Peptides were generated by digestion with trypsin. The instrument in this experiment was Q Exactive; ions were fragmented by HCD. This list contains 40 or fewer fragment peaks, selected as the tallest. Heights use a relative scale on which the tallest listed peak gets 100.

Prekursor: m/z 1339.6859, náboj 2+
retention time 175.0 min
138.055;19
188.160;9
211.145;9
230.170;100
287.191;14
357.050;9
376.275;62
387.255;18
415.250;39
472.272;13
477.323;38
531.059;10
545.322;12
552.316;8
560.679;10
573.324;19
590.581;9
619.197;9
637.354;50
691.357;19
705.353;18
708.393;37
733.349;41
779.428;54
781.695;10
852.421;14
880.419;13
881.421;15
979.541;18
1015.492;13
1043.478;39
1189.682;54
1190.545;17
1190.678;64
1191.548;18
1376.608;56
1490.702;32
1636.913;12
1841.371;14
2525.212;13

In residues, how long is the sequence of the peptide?
It has 20 residues.

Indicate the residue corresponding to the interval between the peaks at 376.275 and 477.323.
The observed gap, 101.048, agrees with the residue mass of threonine (T), 101.048.

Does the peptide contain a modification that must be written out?
Yes. To report: a TMT 6/10/11-plex tag on the N-terminus, carbamidomethylation on C5, carbamidomethylation on C18 and a TMT 6/10/11-plex tag on K20.

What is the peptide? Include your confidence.
  [+229.1629]-GQGTC[+57.0215]FYFGELPLSLAAC[+57.0215]TK[+229.1629] (confidence 99%)

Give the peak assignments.
211.145 -> internal-LP | 230.170 -> tag ion | 287.191 -> b1 | 376.275 -> y1 | 387.255 -> a2 | 415.250 -> b2 | 472.272 -> b3 | 477.323 -> y2 | 545.322 -> a4 | 573.324 -> b4 | 637.354 -> y3 | 691.357 -> y4-NH3 | 705.353 -> a5 | 708.393 -> y4 | 733.349 -> b5 | 779.428 -> y5 | 852.421 -> a6 | 880.419 -> b6 | 979.541 -> y7 | 1015.492 -> a7 | 1043.478 -> b7 | 1189.682 -> y9 | 1190.545 -> b8 | 1190.678 -> y9+i | 1191.548 -> b8+i | 1376.608 -> b10

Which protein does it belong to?
Transient receptor potential cation channel subfamily V member 2 (TRPV2, Q9Y5S1), residues 201 to 220.

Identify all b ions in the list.
b1, b2, b3, b4, b5, b6, b7, b8 and b10.

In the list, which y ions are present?
y1, y2, y3, y4, y5, y7 and y9.